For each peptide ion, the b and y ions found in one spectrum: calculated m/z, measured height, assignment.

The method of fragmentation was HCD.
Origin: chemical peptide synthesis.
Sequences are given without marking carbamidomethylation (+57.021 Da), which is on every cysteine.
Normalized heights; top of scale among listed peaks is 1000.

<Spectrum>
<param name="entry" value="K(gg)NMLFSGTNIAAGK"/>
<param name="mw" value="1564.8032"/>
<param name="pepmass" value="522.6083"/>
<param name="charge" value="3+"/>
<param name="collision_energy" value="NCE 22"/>
<mz>147.113 204.134 244.618 275.171 301.160 337.695 346.208 366.206 374.694 409.722 418.210 446.721 459.293 483.256 488.229 497.245 554.266 573.336 601.313 610.808 646.327 674.383 731.405 748.381 818.437 835.413 892.435 965.505 993.482 1107.525</mz>
<intensity>30 110 20 120 80 80 300 70 90 1000 90 20 170 200 450 50 70 330 930 70 40 210 490 500 920 120 80 210 30 40</intensity>
<assignment>"y1" "y2" "b3^2" "y3" "b4^2" "y7^2" "y4" "y8^2" "b5^2" "y9^2" "b6^2" "b7^2" "y5" "y10^2" "b3" "b8^2" "b9^2" "y6" "b4" "b10^2" "b11^2" "y7" "y8" "b5" "y9" "b6" "b7" "y10" "b8" "b9"</assignment>
</Spectrum>

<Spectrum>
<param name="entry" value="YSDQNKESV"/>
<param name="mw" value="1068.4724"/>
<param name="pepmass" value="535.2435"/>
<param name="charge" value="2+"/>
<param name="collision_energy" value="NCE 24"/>
<mz>118.086 205.118 251.103 334.161 366.130 410.196 433.188 453.712 462.256 476.704 494.188 576.299 608.231 704.357 736.326 819.384 865.369 906.416 952.401</mz>
<intensity>260 640 580 40 120 80 110 90 120 660 110 280 90 200 90 1000 620 750 390</intensity>
<assignment>"y1" "y2" "b2" "y3" "b3" "y7^2" "b7^2" "y8^2" "y4" "b8^2" "b4" "y5" "b5" "y6" "b6" "y7" "b7" "y8" "b8"</assignment>
</Spectrum>

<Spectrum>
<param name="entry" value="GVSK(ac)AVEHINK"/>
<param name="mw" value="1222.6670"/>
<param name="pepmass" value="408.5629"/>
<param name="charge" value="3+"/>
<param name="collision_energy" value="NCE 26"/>
<mz>147.113 157.097 244.129 261.156 370.208 374.240 405.727 490.780 511.299 534.296 640.341 739.410 810.447</mz>
<intensity>210 300 40 240 30 90 190 310 240 1000 270 310 900</intensity>
<assignment>"y1" "b2" "b3" "y2" "y6^2" "y3" "y7^2" "y8^2" "y4" "y9^2" "y5" "y6" "y7"</assignment>
</Spectrum>

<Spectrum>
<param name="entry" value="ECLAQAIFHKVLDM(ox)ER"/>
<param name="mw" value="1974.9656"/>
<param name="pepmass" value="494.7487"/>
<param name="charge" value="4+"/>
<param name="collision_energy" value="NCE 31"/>
<mz>175.119 290.081 304.162 348.515 397.538 403.165 435.232 451.197 453.739 458.911 474.202 501.598 522.269 525.277 562.971 566.224 595.803 602.260 616.315 652.345 673.297 679.308 687.864 751.893 778.376 787.411 906.471 1043.530</mz>
<intensity>90 160 30 60 60 60 30 190 150 80 30 30 530 130 60 160 590 20 20 310 100 290 1000 290 410 400 340 90</intensity>
<assignment>"y1" "b2" "y2" "y8^3" "y9^3" "b3" "y10^3" "y3" "y7^2" "y11^3" "b4" "y12^3" "y8^2" "y13^3" "y14^3" "y4" "y9^2" "b5" "y15^3" "y10^2" "b6" "y5" "y11^2" "y12^2" "y6" "y13^2" "y7" "y8"</assignment>
</Spectrum>

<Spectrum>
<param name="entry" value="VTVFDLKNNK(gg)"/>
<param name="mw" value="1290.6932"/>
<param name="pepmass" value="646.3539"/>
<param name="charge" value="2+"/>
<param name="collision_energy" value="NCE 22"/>
<mz>201.123 261.156 300.192 375.199 447.260 489.242 496.762 546.296 562.287 596.820 617.337 675.371 730.421 803.466 845.448 992.516 1031.552 1091.584 1192.632</mz>
<intensity>340 210 110 70 100 140 110 920 140 290 280 80 230 60 550 1000 190 340 50</intensity>
<assignment>"b2" "y1" "b3" "y2" "b4" "y3" "y7^2" "y8^2" "b5" "y9^2" "y4" "b6" "y5" "b7" "y6" "y7" "b9" "y8" "y9"</assignment>
</Spectrum>

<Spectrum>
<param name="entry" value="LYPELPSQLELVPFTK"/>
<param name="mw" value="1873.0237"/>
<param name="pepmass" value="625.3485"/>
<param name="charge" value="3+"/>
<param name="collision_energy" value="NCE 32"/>
<mz>147.113 246.644 248.160 277.155 374.207 492.282 503.250 591.350 616.334 629.856 704.434 799.445 833.477 946.561 1041.562 1074.619 1170.604 1258.704</mz>
<intensity>286 179 71 857 71 1000 143 143 428 107 393 107 536 250 36 36 36 322</intensity>
<assignment>"y1" "y4^2" "y2" "b2" "b3" "y4" "b4" "y5" "b5" "y11^2" "y6" "y14^2" "y7" "y8" "b9" "y9" "b10" "y11"</assignment>
</Spectrum>

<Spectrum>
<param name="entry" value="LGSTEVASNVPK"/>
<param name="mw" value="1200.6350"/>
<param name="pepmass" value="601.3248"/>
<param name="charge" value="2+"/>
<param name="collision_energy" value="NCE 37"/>
<mz>147.113 171.113 244.166 258.145 343.234 457.277 488.235 544.309 615.346 714.414 843.457 944.505 958.484 1031.537 1088.558</mz>
<intensity>110 350 1000 90 80 50 40 180 320 230 110 40 30 20 60</intensity>
<assignment>"y1" "b2" "y2" "b3" "y3" "y4" "b5" "y5" "y6" "y7" "y8" "y9" "b10" "y10" "y11"</assignment>
</Spectrum>

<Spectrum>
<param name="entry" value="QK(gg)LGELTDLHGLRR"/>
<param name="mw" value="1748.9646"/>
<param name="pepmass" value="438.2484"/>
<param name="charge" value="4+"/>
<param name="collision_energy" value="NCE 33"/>
<mz>175.119 251.166 319.696 323.186 371.204 376.238 392.222 433.751 484.275 501.326 540.817 541.309 605.339 625.330 633.849 638.385 670.352 690.391 710.383 783.436</mz>
<intensity>140 30 150 30 20 680 10 460 1000 60 310 190 60 80 170 20 50 70 10 10</intensity>
<assignment>"y1" "y4^2" "y5^2" "y8^3" "b2" "y6^2" "b6^2" "y7^2" "y8^2" "y4" "y9^2" "b4" "y10^2" "b10^2" "y11^2" "y5" "b5" "y12^2" "b12^2" "b6"</assignment>
</Spectrum>

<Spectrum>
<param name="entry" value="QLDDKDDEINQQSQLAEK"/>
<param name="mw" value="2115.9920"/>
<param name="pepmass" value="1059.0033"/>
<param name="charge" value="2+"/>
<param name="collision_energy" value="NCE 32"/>
<mz>147.113 242.150 276.155 347.193 357.177 460.277 472.204 588.335 600.299 675.367 715.326 721.823 765.339 803.426 823.405 830.353 880.919 931.484 938.432 959.395 994.974 1045.527 1072.479 1158.611 1186.522 1287.654 1402.681 1517.708 1529.671 1645.803 1760.830</mz>
<intensity>286 179 428 1000 107 679 107 214 71 786 143 71 107 393 179 107 250 286 143 179 71 821 143 357 179 250 214 357 71 71 71</intensity>
<assignment>"y1" "b2" "y2" "y3" "b3" "y4" "b4" "y5" "b5" "y6" "b6" "b12^2" "b13^2" "y7" "y14^2" "b7" "y15^2" "y8" "y16^2" "b8" "y17^2" "y9" "b9" "y10" "b10" "y11" "y12" "y13" "b13" "y14" "y15"</assignment>
</Spectrum>

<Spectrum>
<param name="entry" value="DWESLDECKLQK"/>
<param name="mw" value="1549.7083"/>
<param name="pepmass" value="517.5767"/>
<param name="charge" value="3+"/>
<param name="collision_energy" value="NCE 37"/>
<mz>147.113 275.171 302.114 388.255 460.729 516.350 517.271 560.787 676.381 805.424 920.451 1033.535</mz>
<intensity>784 135 622 378 297 135 297 135 595 432 1000 135</intensity>
<assignment>"y1" "y2" "b2" "y3" "y7^2" "y4" "y8^2" "y9^2" "y5" "y6" "y7" "y8"</assignment>
</Spectrum>